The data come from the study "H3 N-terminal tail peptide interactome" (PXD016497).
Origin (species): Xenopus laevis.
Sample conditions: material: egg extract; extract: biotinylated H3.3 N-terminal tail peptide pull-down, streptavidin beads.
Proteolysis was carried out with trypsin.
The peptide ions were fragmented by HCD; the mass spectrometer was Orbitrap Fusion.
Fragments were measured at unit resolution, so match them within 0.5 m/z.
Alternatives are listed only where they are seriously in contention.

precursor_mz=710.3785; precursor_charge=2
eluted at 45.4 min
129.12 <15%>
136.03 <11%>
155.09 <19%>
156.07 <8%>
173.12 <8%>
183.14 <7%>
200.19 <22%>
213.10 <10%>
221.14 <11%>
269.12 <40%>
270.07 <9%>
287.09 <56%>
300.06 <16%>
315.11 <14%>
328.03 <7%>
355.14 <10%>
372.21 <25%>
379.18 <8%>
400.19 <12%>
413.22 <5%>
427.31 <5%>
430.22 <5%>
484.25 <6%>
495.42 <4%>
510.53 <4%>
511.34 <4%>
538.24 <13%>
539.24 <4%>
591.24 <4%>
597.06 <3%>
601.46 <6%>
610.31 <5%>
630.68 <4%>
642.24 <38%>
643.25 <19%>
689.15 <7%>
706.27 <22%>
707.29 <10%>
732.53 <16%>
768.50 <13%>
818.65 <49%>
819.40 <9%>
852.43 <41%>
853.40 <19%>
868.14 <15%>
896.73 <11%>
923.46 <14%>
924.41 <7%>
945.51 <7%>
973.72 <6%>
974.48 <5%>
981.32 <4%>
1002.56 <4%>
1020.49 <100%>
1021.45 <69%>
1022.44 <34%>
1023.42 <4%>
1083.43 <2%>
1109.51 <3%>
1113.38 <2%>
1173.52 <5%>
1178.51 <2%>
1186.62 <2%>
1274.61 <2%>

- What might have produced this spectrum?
  ATNIPAPLPDDPAK (high, 99%)

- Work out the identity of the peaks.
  {"y3+": 315.11, "y4+": 430.22, "y6+": 642.24, "y8+": 852.43, "y9+": 923.46, "y10+": 1020.49, "b2+": 173.12, "b3+": 287.09, "b4+": 400.19, "y1-H2O+": 129.12, "y2-H2O+": 200.19, "y4-NH3+": 413.22, "y10-H2O+": 1002.56, "b2-H2O+": 155.09, "b3-H2O+": 269.12, "a4+": 372.21, "y6+ iso1": 643.25, "y8+ iso1": 853.40, "y9+ iso1": 924.41, "y10+ iso1": 1021.45}

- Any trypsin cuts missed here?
  No, none.